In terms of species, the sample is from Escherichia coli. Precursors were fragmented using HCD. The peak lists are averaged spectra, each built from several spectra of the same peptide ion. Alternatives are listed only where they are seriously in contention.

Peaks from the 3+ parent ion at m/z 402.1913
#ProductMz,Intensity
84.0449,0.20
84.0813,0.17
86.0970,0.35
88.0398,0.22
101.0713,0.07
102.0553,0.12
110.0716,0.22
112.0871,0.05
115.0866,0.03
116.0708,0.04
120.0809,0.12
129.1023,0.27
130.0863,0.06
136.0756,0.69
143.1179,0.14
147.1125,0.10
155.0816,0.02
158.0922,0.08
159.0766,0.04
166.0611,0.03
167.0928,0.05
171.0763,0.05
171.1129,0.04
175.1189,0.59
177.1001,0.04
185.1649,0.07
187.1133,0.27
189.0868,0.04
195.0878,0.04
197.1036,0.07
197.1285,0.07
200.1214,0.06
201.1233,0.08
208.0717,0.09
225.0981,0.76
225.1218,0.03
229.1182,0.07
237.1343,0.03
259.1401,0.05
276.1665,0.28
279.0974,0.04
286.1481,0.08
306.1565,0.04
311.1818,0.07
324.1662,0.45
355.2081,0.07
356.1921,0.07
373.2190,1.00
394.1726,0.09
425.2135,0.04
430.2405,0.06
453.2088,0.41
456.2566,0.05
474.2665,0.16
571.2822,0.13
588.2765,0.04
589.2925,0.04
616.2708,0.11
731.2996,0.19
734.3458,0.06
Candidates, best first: {"SHVEYDTPTR": "99%"}
Mods: none
Share of listed intensity explained: 75%
Bonds covered: 8 of 9
Order taken from the database: S1-H2
Peaks accounted for: 84.0449 -> E-H2O immonium, 88.0398 -> D immonium, 102.0553 -> E immonium, 110.0716 -> H immonium, 112.0871 -> R-NH3 immonium, 136.0756 -> Y immonium, 158.0922 -> y_1-NH3, 175.1189 -> y_1, 187.1133 -> y_3(2+), 197.1036 -> a_2, 201.1233 -> internal-VE-CO, 225.0981 -> b_2, 229.1182 -> internal-VE, 237.1343 -> internal-HV, 259.1401 -> y_2-NH3, 276.1665 -> y_2, 279.0974 -> internal-YD, 286.1481 -> y_5-H2O(2+), 306.1565 -> b_3-H2O, 324.1662 -> b_3, 355.2081 -> y_3-H2O, 356.1921 -> y_3-NH3, 373.2190 -> y_3, 425.2135 -> a_4, 453.2088 -> b_4, 456.2566 -> y_4-H2O, 474.2665 -> y_4, 571.2822 -> y_5-H2O, 588.2765 -> a_5, 589.2925 -> y_5, 616.2708 -> b_5, 731.2996 -> b_6, 734.3458 -> y_6-H2O